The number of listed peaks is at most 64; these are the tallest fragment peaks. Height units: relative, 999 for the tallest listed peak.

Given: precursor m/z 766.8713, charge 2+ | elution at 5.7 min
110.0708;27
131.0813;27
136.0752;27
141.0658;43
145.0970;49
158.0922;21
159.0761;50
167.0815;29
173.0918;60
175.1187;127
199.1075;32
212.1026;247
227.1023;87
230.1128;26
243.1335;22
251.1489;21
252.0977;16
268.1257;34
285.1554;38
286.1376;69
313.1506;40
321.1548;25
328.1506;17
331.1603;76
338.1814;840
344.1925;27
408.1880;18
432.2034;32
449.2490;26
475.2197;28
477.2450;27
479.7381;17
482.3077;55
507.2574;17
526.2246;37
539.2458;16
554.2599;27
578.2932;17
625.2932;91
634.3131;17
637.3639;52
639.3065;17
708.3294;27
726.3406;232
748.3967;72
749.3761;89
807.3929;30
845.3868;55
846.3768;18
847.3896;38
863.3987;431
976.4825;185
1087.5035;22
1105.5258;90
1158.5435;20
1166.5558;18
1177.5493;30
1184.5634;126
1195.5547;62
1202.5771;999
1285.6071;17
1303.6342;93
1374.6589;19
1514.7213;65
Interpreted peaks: [(110.0708, "immonium H"), (131.0813, "a2"), (136.0752, "immonium Y"), (141.0658, "b2-H2O"), (145.0970, "internal-TA-CO"), (158.0922, "y1-NH3"), (159.0761, "b2"), (173.0918, "internal-TA"), (175.1187, "y1"), (199.1075, "internal-TP"), (212.1026, "b3-H2O"), (227.1023, "internal-PE"), (230.1128, "b3"), (243.1335, "internal-EL"), (251.1489, "internal-LH"), (313.1506, "b4-H2O"), (321.1548, "y2-NH3"), (328.1506, "internal-TPE"), (331.1603, "b4"), (338.1814, "y2"), (432.2034, "y7²⁺"), (477.2450, "internal-PELH"), (479.7381, "y8-H2O²⁺"), (539.2458, "b6-H2O"), (554.2599, "y4"), (578.2932, "internal-PELHT"), (625.2932, "y5"), (708.3294, "y6-H2O"), (726.3406, "y6"), (807.3929, "b8"), (845.3868, "y7-H2O"), (846.3768, "y7-NH3"), (863.3987, "y7"), (976.4825, "y8"), (1105.5258, "y9"), (1177.5493, "b12-H2O"), (1184.5634, "y10-H2O"), (1195.5547, "b12"), (1202.5771, "y10"), (1285.6071, "y11-H2O"), (1303.6342, "y11"), (1374.6589, "y12")]
Candidate: GTATPELHTATDYR
Estimated probability: 0.99
Formula: C65H101N19O24 | Monoisotopic mass: 1531.7267 Da | Explained intensity: 85% | Neutral mass: 1531.728 Da

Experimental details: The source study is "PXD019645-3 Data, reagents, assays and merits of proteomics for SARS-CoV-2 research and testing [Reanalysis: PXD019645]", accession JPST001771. The sample: material: cells. The protease here was trypsin. The mass spectrometer was Orbitrap Fusion Lumos.